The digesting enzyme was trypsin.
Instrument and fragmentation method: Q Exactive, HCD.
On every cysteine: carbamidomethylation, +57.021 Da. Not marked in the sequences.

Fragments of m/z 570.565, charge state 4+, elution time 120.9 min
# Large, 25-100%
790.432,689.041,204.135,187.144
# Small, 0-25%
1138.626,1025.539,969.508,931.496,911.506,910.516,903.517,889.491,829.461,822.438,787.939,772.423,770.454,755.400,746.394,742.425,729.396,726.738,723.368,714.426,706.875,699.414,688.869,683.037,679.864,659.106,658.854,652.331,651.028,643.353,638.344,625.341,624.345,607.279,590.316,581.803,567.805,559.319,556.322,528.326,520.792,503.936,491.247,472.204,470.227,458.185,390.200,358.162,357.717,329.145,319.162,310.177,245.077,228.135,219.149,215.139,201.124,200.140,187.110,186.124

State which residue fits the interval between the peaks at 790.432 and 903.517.
The spacing of 113.085 matches leucine or isoleucine (L/I), whose residue mass is 113.084.

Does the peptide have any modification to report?
No reportable modification.

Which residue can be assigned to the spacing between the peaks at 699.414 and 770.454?
The gap amounts to 71.040; the matching residue is alanine (A) at residue mass 71.037.

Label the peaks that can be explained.
y(2) +GK = 204.135 | y(3) +D = 319.162 | y(4) +A = 390.200 | y(5) +T = 491.247 | y(6) +V = 590.316 | y(8) +TV = 790.432 | y(9) +I = 903.517 | y(10)^2+ +H = 520.792 | y(14)^2+ = 706.875 | y(15)^2+ +P = 755.400 | y(15)^3+ = 503.936 | y(19)^3+ = 651.028 | y(20)^3+ +N = 689.041 | y(21)^3+ +L = 726.738 | b(2) +TL = 215.139 | b(6) = 699.414 | b(7) +A = 770.454 | b(13)^2+ = 688.869 | y(2)-H2O = 186.124 | y(2)-NH3 = 187.110 | y(8)-H2O = 772.423 | y(15)-H2O^2+ = 746.394 | b(13)-H2O^2+ = 679.864 | a(2) = 187.144 | internal-LN-CO = 200.140 | internal-SL = 201.124 | internal-LN = 228.135 | internal-PGSLD = 470.227

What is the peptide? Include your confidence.
TLNIRTAPGSLDHITVVTADGK
Confidence: very high

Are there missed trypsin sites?
1 missed, following R5.

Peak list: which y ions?
y2, y3, y4, y5, y6, y8, y9, y10, y14, y15, y19, y20 and y21.